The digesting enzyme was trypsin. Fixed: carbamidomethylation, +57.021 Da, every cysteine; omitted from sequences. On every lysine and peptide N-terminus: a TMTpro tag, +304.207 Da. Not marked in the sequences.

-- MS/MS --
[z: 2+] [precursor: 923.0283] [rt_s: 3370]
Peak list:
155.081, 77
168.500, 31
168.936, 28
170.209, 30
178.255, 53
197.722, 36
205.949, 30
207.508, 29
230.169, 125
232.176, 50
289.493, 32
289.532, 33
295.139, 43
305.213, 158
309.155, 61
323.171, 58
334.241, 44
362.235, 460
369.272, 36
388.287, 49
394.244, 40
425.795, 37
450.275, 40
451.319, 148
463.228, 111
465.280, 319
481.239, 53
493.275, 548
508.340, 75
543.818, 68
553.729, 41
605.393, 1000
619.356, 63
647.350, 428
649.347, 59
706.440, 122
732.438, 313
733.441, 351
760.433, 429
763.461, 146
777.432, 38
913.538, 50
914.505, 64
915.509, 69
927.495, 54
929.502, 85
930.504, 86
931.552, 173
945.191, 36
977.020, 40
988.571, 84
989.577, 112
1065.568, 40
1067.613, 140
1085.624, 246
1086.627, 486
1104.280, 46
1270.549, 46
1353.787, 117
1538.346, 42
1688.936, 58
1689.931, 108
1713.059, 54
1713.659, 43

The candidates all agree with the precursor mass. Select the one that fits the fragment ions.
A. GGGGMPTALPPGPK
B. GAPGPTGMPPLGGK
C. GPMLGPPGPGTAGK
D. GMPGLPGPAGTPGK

D

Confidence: 99%
Peak identities:
- y1, 451.319
- y2, 508.340
- y3, 605.393
- y4, 706.440
- y5, 763.461
- y7, 931.552
- y8, 988.571
- y9, 1085.624
- b1, 362.235
- b2, 493.275
- b4, 647.350
- b5, 760.433
- b7, 914.505
- y7-18, 913.538
- y9-18, 1067.613
- a1, 334.241
- a2, 465.280
- a4, 619.356
- a5, 732.438
- int(PG), 155.081
- int(PGPA), 323.171
- int(PGPAGT), 481.239
- intact tag, 305.213
- b7 13C, 915.509